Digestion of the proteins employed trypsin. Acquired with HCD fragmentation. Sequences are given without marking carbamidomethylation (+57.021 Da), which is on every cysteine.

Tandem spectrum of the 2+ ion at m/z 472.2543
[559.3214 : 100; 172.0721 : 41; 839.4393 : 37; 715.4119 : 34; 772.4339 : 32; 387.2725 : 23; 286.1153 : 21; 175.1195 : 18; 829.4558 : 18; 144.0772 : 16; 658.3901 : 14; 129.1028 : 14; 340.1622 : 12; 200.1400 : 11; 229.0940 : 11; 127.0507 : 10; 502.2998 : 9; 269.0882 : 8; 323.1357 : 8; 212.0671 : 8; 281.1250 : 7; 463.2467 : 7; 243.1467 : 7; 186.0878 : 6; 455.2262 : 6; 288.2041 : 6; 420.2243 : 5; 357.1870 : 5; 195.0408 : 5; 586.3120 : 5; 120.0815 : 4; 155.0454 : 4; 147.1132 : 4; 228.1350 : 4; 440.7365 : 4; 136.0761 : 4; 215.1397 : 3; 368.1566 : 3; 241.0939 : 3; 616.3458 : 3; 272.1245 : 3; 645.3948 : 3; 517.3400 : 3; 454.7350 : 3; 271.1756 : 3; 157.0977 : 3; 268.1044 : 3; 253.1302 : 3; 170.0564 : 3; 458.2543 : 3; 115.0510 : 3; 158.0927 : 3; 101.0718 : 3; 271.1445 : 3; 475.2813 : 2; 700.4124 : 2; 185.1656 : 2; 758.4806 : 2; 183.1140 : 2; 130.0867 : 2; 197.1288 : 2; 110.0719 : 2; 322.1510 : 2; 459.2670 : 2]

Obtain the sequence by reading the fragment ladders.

A neutral mass of 942.494 Da follows from the precursor at m/z 472.2543 with charge 2+.

The y-ion series, read from the C-terminus, with a start of 19.018 (water plus a proton):
y1 175.1195: +156.1017 = R
y2 288.2041: +113.0846 = L/I
y3 387.2725: +99.0684 = V
y4 502.2998: +115.0273 = D
y5 559.3214: +57.0216 = G
y6 658.3901: +99.0687 = V
y7 715.4119: +57.0218 = G
y8 772.4339: +57.0220 = G
y9 829.4558: +57.0219 = G
Last y ion to whole peptide (MH+): 114.05 = N

b ions read from the N-terminal end; the starting point is a proton (1.007):
b2 172.0721: +171.0648 = a mass that would fit G + N
b3 229.0940: +57.0219 = G
b4 286.1153: +57.0213 = G

NGGGVGDVLR matches; calculated mass 942.488 Da. The masses do not tell L from I, so that choice is not read from the ladders.

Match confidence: 99%
Ions assigned: 115.05 is internal-GG; 129.10 is internal-GV-CO; 144.08 is a2; 155.05 is b2-NH3; 157.10 is internal-GV; 158.09 is y1-NH3; 172.07 is b2; 175.12 is y1; 212.07 is b3-NH3; 229.09 is b3; 268.10 is b4-H2O; 269.09 is b4-NH3; 271.18 is y2-NH3; 272.12 is internal-VGD; 286.12 is b4; 288.20 is y2; 368.16 is b5-NH3; 387.27 is y3; 463.25 is precursor-H2O++; 502.30 is y4; 559.32 is y5; 658.39 is y6; 715.41 is y7; 772.43 is y8; 829.46 is y9